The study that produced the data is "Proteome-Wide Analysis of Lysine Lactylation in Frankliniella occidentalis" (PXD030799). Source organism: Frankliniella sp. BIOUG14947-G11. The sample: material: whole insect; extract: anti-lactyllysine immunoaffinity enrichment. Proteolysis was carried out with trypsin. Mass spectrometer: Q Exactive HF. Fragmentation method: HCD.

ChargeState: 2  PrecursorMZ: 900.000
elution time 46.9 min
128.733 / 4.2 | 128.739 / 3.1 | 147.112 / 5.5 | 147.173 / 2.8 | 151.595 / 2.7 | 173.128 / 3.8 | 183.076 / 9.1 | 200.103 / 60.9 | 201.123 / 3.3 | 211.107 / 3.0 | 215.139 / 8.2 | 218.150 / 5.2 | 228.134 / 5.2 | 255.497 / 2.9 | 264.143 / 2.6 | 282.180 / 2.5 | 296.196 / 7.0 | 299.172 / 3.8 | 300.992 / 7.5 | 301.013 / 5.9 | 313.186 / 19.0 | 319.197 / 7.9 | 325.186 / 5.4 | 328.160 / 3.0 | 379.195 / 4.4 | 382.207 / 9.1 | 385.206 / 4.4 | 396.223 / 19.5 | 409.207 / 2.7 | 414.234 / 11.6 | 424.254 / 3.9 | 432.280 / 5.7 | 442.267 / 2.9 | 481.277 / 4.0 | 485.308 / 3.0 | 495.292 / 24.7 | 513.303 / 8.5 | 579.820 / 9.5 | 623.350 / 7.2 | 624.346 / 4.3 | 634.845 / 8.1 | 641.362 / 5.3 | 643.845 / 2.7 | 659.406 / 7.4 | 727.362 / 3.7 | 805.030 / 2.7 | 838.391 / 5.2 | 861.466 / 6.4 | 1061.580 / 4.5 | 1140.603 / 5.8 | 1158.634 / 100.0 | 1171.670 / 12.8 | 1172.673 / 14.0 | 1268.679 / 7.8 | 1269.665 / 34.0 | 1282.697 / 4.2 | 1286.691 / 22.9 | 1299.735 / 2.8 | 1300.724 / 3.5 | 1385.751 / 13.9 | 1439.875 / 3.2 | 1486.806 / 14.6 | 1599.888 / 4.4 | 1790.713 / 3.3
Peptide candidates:
#1 AQLTVQPK[+72.0211]SDNLLTAK (confidence 90%)
PTMs: lactylation on K8; Chemical formula: C78H135N21O27; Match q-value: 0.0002
Peak identities: 147.112 y1 | 183.076 b2-NH3 | 200.103 b2 | 201.123 y2-NH3 | 215.139 LT internal | 218.150 y2 | 228.134 VQ internal | 313.186 b3 | 319.197 y3 | 325.186 VQP internal | 385.206 PK[+72.0211]S internal | 396.223 b4-H2O | 414.234 b4 | 432.280 y4 | 442.267 QLTV internal | 485.308 a5 | 495.292 b5-H2O | 513.303 b5 | 579.820 y10^2+ | 623.350 b6-H2O | 634.845 y11-H2O^2+ | 641.362 b6 | 643.845 y11^2+ | 659.406 y6 | 727.362 PK[+72.0211]SDNL internal | 861.466 y8 | 1061.580 y9 | 1158.634 y10 | 1268.679 y11-H2O | 1269.665 y11-NH3 | 1286.691 y11 | 1385.751 y12 | 1486.806 y13 | 1599.888 y14